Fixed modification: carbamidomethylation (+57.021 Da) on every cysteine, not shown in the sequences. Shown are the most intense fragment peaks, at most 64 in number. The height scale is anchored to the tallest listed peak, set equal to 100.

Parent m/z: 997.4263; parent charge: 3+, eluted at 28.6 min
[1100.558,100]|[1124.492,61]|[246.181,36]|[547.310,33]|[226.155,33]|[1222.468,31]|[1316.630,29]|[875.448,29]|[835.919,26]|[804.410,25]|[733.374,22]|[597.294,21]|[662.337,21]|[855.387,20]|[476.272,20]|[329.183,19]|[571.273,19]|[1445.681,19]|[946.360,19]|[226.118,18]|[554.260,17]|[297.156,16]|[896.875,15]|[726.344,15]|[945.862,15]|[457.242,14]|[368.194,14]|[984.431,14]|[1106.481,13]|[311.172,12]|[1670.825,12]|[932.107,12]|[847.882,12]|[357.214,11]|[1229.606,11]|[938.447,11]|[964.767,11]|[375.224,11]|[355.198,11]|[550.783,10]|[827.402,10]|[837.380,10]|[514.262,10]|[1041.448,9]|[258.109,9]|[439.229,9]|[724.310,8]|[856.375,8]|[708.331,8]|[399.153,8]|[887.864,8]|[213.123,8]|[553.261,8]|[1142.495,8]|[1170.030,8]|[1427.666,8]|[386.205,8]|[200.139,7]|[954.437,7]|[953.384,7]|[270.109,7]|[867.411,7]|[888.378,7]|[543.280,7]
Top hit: KAEGAGT(ph)EEEGT(ph)PKESEPQAAADATEVK
ID confidence: 99%
Modifications: phosphorylation on T7 and phosphorylation on T12 | Theoretical neutral mass: 2989.2479 Da | Precursor mass error: +3.1 ppm | Matched intensity: 79% | Protein's organism: Mus musculus | Neutral mass: 2989.257 Da | Order not fixed by the main ion series: K1-A2, T7-T12, P13-K14, P18-Q19, V27-K28
Assignments:
mz,ion
1100.558,y11
246.181,y2
547.310,y5
226.155,int. PK
1222.468,b23++
1316.630,y13
875.448,y9
835.919,y16++
804.410,y8
733.374,y7
597.294,b7-H3PO4
662.337,y6
855.387,b9-H3PO4
476.272,y4
329.183,b3
571.273,int. PKESE
1445.681,y14
946.360,b17++ isotope
226.118,int. PQ
554.260,int. PQAAAD
297.156,int. PQA
896.875,b17-H3PO4++
726.344,b8-H3PO4
945.862,b17++
457.242,b5
368.194,b4-H2O
984.431,b10-H3PO4
311.172,b3-H2O
1670.825,y16
357.214,y3-H2O
1229.606,y12
964.767,prec-H3PO4+++
375.224,y3
355.198,int. PKE
550.783,y11++
827.402,y16-NH3++
514.262,b6
1041.448,b11-H3PO4
258.109,int. AEG
439.229,b5-H2O
724.310,b14-H3PO4++
1427.666,y14-H2O
386.205,b4
200.139,b2

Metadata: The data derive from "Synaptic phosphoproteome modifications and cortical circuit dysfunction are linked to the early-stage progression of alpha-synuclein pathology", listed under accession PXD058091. organism=Mus musculus. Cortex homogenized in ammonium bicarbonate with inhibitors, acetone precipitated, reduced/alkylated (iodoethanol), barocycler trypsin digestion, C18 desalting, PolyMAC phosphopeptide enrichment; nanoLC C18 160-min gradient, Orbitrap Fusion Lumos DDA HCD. Sample details: strain: C57; material: sensorimotor cortex homogenate; treatment: monomeric alpha-synuclein (control); time: 3 months post-injection; extract: phosphopeptide enrichment (PolyMAC). The peptides result from digestion with trypsin. Which instrument and fragmentation? Orbitrap Fusion Lumos and HCD.